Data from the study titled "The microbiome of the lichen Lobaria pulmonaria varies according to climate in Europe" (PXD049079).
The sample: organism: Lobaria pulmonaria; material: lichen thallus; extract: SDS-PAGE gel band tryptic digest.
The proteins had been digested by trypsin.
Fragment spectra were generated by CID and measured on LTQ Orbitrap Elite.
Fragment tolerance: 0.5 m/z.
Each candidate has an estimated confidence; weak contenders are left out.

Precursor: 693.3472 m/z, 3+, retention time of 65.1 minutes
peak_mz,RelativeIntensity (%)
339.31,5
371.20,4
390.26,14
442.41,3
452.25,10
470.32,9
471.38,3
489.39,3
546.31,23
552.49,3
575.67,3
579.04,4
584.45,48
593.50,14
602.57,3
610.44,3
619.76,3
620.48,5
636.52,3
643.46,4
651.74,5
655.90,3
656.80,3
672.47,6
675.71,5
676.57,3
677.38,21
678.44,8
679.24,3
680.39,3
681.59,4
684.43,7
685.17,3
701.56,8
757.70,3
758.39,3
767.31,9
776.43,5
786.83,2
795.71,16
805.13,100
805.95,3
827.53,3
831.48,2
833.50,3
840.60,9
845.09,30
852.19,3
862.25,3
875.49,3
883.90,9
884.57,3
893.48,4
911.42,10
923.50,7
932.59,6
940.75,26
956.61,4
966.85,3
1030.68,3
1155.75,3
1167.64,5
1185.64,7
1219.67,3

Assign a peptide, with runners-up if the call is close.
VVISAPSADAPM[Oxidation]FVMGVNEK
Confidence: confident, 98%

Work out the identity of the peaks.
390.26 y3; 452.25 b5-H2O; 470.32 b5; 489.39 y4; 546.31 y5; 584.45 y10^2+; 677.38 y6; 678.44 y6 M+1; 767.31 b15^2+; 776.43 y7; 795.71 b16^2+; 805.13 y15^2+; 840.60 y16^2+ or b9; 845.09 b17^2+; 883.90 y17^2+; 911.42 b10; 923.50 y8; 940.75 y18^2+; 1155.75 b12; 1167.64 y10